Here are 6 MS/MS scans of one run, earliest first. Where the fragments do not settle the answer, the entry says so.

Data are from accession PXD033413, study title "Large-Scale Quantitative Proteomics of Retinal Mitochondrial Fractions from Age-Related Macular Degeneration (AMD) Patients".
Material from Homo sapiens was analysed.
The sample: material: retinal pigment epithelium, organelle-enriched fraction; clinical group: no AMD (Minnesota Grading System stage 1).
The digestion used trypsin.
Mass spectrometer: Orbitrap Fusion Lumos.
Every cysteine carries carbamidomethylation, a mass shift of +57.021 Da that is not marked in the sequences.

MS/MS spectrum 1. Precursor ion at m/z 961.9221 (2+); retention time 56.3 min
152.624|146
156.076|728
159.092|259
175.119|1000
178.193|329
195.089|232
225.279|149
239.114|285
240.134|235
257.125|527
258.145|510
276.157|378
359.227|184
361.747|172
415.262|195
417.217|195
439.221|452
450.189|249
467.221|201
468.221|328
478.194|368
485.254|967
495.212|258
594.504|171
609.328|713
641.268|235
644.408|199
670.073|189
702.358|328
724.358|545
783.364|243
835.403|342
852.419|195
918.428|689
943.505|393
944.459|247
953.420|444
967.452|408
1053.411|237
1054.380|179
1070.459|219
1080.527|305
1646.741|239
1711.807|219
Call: no reliable match

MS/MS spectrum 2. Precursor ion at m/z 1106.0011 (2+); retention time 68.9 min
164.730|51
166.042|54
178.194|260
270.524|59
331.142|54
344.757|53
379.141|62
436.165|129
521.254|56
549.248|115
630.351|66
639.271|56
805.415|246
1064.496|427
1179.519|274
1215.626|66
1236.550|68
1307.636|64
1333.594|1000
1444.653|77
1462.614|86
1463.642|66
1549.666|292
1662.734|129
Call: unassigned

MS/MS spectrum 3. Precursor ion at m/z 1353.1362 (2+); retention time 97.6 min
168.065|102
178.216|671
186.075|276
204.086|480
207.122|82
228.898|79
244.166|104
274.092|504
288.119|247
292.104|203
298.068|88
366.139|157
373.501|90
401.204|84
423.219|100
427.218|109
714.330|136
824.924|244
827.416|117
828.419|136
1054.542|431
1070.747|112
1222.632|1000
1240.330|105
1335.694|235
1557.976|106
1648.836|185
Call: not identified

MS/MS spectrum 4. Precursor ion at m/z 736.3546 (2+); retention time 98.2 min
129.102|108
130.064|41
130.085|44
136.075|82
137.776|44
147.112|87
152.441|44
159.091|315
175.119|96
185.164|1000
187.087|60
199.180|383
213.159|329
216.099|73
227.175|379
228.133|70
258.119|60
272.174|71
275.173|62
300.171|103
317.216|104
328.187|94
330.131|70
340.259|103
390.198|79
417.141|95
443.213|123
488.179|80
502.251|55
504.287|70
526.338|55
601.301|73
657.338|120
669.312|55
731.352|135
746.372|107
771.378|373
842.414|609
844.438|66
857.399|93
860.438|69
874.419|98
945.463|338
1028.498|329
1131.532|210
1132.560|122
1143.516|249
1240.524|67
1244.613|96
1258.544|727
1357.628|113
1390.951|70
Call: no confident match

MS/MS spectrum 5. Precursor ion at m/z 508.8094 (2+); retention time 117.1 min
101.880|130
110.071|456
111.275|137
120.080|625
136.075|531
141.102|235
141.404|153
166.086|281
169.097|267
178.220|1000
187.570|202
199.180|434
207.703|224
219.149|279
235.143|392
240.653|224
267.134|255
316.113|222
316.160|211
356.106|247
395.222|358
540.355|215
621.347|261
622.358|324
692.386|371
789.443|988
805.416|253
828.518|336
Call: unknown

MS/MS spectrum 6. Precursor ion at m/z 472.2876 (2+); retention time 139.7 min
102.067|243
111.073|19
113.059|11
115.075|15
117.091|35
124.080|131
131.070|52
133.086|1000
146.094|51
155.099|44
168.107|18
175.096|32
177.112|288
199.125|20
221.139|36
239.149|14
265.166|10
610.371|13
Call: KAREIQAK, 55%
Ions assigned: none